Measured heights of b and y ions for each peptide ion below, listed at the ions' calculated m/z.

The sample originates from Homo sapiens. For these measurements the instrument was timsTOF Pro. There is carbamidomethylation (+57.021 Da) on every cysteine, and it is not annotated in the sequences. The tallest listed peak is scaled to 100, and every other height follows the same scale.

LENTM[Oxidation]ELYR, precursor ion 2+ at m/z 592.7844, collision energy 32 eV
338.182 : 56 [y2]
357.177 : 36 [b3]
451.266 : 69 [y3]
458.225 : 100 [b4]
580.309 : 62 [y4]
605.260 : 39 [b5]
727.344 : 29 [y5]
828.392 : 64 [y6]
942.435 : 61 [y7]
1071.478 : 76 [y8]

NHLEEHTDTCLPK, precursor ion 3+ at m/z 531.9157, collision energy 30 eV
244.166 : 93 [y2]
252.109 : 60 [b2]
357.250 : 34 [y3]
365.193 : 30 [b3]
367.181 : 58 [y6(2+)]
380.672 : 32 [b6(2+)]
431.196 : 33 [b7(2+)]
486.234 : 12 [y8(2+)]
488.710 : 53 [b8(2+)]
494.236 : 68 [b4]
517.280 : 25 [y4]
539.233 : 71 [b9(2+)]
550.756 : 12 [y9(2+)]
615.277 : 30 [y10(2+)]
618.328 : 47 [y5]
619.249 : 39 [b10(2+)]
623.278 : 45 [b5]
671.819 : 100 [y11(2+)]
733.355 : 56 [y6]
760.337 : 44 [b6]
834.403 : 36 [y7]
861.385 : 28 [b7]
971.461 : 24 [y8]
976.412 : 13 [b8]
1237.490 : 33 [b10]

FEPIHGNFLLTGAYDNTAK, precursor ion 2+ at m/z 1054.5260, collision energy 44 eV
319.198 : 3 [y3]
374.171 : 26 [b3]
433.241 : 23 [y4]
487.255 : 17 [b4]
548.267 : 21 [y5]
624.314 : 45 [b5]
681.336 : 14 [b6]
711.331 : 20 [y6]
782.368 : 22 [y7]
795.378 : 26 [b7]
839.389 : 18 [y8]
940.437 : 23 [y9]
942.447 : 8 [b8]
1053.521 : 25 [y10]
1055.531 : 100 [b9]
1166.605 : 3 [y11]
1168.615 : 9 [b10]
1313.674 : 15 [y12]
1484.738 : 21 [y14]
1621.797 : 11 [y15]

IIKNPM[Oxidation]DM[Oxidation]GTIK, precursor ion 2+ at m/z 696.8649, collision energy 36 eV
260.197 : 37 [y2]
355.270 : 28 [b3]
418.266 : 52 [y4]
469.313 : 100 [b4]
565.301 : 87 [y5]
680.328 : 30 [y6]
924.417 : 74 [y8]
975.464 : 30 [b8]
1038.459 : 96 [y9]
1166.554 : 19 [y10]

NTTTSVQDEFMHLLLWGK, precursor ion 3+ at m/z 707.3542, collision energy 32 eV
216.098 : 100 [b2]
390.214 : 41 [y3]
418.193 : 50 [b4]
433.766 : 43 [y7(2+)]
499.286 : 41 [y8(2+)]
503.298 : 31 [y4]
616.382 : 36 [y5]
637.342 : 19 [y10(2+)]
694.855 : 37 [y11(2+)]
729.466 : 33 [y6]
732.352 : 30 [b7]
758.884 : 47 [y12(2+)]
808.419 : 31 [y13(2+)]
851.935 : 44 [y14(2+)]
866.525 : 15 [y7]
902.459 : 64 [y15(2+)]
952.982 : 59 [y16(2+)]
987.475 : 49 [b17(2+)]
997.565 : 30 [y8]
1003.506 : 32 [y17(2+)]
1144.634 : 14 [y9]
1273.676 : 7 [y10]
1516.762 : 7 [y12]

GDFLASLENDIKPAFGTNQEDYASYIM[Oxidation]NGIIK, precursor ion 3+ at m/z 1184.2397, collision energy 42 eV
260.197 : 45 [y2]
320.124 : 29 [b3]
373.281 : 26 [y3]
430.302 : 44 [y4]
433.208 : 58 [b4]
484.268 : 39 [y8(2+)]
504.245 : 33 [b5]
544.345 : 44 [y5]
563.302 : 9 [y10(2+)]
591.277 : 24 [b6]
691.381 : 42 [y6]
704.361 : 72 [b7]
804.465 : 22 [y7]
830.898 : 27 [y14(2+)]
833.404 : 20 [b8]
966.954 : 60 [y17(2+)]
967.528 : 47 [y8]
1040.488 : 53 [y18(2+)]
1054.560 : 20 [y9]
1062.474 : 12 [b10]
1074.516 : 42 [b20(2+)]
1076.007 : 76 [y19(2+)]
1124.533 : 100 [y20(2+)]
1125.597 : 48 [y10]
1132.029 : 52 [b21(2+)]
1175.558 : 38 [b11]
1188.581 : 50 [y21(2+)]
1213.561 : 61 [b22(2+)]
1245.123 : 9 [y22(2+)]
1249.079 : 64 [b23(2+)]
1292.596 : 49 [b24(2+)]
1303.653 : 86 [b12]
1359.658 : 37 [y24(2+)]
1374.127 : 28 [b25(2+)]
1403.688 : 25 [y12]
1424.179 : 19 [y25(2+)]
1524.237 : 48 [y27(2+)]
1675.833 : 33 [b16]

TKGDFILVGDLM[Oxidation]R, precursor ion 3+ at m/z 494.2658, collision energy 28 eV
287.171 : 32 [b3]
353.681 : 21 [y6(2+)]
402.198 : 11 [b4]
435.238 : 36 [y3]
523.779 : 22 [b10(2+)]
549.267 : 29 [b5]
550.265 : 9 [y4]
580.322 : 21 [b11(2+)]
607.287 : 100 [y5]
626.324 : 25 [y11(2+)]
662.351 : 15 [b6]
706.355 : 28 [y6]
775.435 : 39 [b7]
819.439 : 18 [y7]
1046.552 : 10 [b10]

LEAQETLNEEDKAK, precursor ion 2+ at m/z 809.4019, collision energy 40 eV
243.134 : 83 [b2]
314.171 : 38 [b3]
346.245 : 25 [y3]
442.230 : 100 [b4]
461.272 : 55 [y4]
571.272 : 64 [b5]
590.314 : 32 [y5]
672.320 : 20 [b6]
719.357 : 29 [y6]
833.400 : 95 [y7]
899.447 : 46 [b8]
946.484 : 44 [y8]
1047.532 : 38 [y9]
1176.574 : 57 [y10]
1272.559 : 15 [b11]
1304.633 : 24 [y11]
1375.670 : 27 [y12]
1400.654 : 44 [b12]

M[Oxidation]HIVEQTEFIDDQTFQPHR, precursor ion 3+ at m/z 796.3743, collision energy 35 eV
285.102 : 95 [b2]
398.186 : 53 [b3]
409.231 : 68 [y3]
428.205 : 90 [b7(2+)]
457.236 : 60 [y7(2+)]
492.726 : 79 [b8(2+)]
497.254 : 50 [b4]
514.749 : 57 [y8(2+)]
537.289 : 95 [y4]
566.261 : 60 [b9(2+)]
622.803 : 88 [b10(2+)]
628.805 : 55 [y10(2+)]
684.358 : 53 [y5]
754.355 : 50 [b6]
785.405 : 33 [y6]
852.383 : 52 [b14(2+)]
855.403 : 66 [b7]
913.464 : 43 [y7]
925.917 : 76 [b15(2+)]
945.935 : 59 [y15(2+)]
984.445 : 100 [b8]
995.469 : 63 [y16(2+)]
1052.011 : 39 [y17(2+)]
1143.518 : 45 [y9]
1244.598 : 24 [b10]

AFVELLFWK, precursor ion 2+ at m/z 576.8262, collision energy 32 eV
219.113 : 68 [b2]
447.224 : 75 [b4]
480.261 : 70 [y3]
593.345 : 63 [y4]
706.429 : 77 [y5]
835.471 : 100 [y6]
934.540 : 22 [y7]
1006.540 : 88 [b8]

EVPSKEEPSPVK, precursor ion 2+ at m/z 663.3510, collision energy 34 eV
229.118 : 48 [b2]
246.181 : 25 [y2]
326.171 : 27 [b3]
343.234 : 70 [y3]
430.266 : 25 [y4]
527.319 : 100 [y5]
541.298 : 11 [b5]
656.361 : 86 [y6]
670.341 : 26 [b6]
785.404 : 69 [y7]
799.383 : 18 [b7]
896.436 : 21 [b8]
913.499 : 43 [y8]
983.468 : 10 [b9]
1000.531 : 35 [y9]
1097.584 : 72 [y10]
1179.589 : 14 [b11]

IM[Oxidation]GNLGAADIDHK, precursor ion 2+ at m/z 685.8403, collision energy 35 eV
261.127 : 100 [b2]
284.172 : 48 [y2]
399.199 : 22 [y3]
432.191 : 56 [b4]
512.283 : 71 [y4]
545.275 : 18 [b5]
627.310 : 18 [y5]
698.347 : 43 [y6]
744.371 : 28 [b8]
769.384 : 32 [y7]
826.405 : 37 [y8]
939.489 : 51 [y9]
1053.532 : 43 [y10]
1110.554 : 57 [y11]
1257.589 : 33 [y12]